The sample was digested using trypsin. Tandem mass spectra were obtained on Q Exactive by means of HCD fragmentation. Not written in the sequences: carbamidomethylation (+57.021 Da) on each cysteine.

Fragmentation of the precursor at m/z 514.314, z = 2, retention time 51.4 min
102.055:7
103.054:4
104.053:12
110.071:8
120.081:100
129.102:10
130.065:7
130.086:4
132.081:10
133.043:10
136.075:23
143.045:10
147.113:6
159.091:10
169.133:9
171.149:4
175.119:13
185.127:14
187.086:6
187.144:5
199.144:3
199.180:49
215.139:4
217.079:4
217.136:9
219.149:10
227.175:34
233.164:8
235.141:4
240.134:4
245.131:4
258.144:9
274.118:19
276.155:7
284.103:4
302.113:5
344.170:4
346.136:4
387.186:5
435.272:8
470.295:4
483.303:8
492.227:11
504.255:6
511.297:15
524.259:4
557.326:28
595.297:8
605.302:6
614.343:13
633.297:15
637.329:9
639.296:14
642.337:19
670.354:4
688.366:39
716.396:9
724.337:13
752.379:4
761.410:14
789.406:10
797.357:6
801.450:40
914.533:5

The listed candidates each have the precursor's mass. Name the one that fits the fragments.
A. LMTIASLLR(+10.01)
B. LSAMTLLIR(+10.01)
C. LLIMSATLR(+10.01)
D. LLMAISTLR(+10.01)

C, that is, LLIMSATLR(+10.01).

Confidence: confident
What each peak is:
104.053,immonium M
185.127,y1
199.180,a2
227.175,b2
470.295,y4
557.326,y5
670.354,y6-18
688.366,y6
801.450,y7
914.533,y8